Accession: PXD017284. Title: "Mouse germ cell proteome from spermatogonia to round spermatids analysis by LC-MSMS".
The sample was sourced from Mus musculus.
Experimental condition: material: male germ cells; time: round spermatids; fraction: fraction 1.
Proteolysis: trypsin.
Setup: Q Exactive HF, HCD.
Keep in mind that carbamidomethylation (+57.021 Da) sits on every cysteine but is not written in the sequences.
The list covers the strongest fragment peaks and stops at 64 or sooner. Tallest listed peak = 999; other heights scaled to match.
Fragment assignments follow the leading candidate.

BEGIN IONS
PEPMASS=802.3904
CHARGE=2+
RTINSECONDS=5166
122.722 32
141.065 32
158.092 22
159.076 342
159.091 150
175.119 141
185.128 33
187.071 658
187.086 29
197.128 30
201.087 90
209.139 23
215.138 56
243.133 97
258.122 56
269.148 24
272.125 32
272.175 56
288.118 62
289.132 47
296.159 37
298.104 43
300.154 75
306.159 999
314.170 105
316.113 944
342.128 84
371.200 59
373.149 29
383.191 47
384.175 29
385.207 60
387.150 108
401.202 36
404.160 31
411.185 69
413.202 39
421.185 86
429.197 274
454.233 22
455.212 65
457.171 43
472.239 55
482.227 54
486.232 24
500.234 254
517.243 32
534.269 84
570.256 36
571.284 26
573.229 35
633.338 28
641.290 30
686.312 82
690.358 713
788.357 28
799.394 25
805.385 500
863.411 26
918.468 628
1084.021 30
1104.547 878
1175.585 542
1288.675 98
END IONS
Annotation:
  158.092 y1-NH3
  159.076 a2
  159.091 imm. W
  175.119 y1
  185.128 int(LA)
  187.071 b2
  201.087 int(AE)
  215.138 int(EL-CO)
  243.133 int(EL)
  258.122 int(AW)
  272.125 int(DGV)
  288.118 a3
  289.132 y2-NH3
  296.159 int(AEL-H2O)
  298.104 b3-H2O
  306.159 y2
  314.170 int(AEL)
  316.113 b3
  385.207 int(AELA)
  401.202 a4
  404.160 y3-NH3
  411.185 b4-H2O
  421.185 y3
  429.197 b4
  472.239 a5
  482.227 b5-H2O
  486.232 int(AWID)
  500.234 b5
  517.243 y4-NH3
  534.269 y4
  633.338 y5
  686.312 b6
  690.358 y6
  788.357 y7-NH3
  799.394 b7
  805.385 y7
  918.468 y8
  1104.547 y9
  1175.585 y10
  1288.675 y11
Sequences that fit:
1. DAELAWIDGVLDMR (confident)
Modifications: none
Chemical formula: C70H110N18O23S
Theoretical neutral mass: 1602.7712 Da
Share of listed intensity explained: 89%
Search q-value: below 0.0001
Precursor neutral mass: 1602.766 Da
Order not shown by the fragments: D1-A2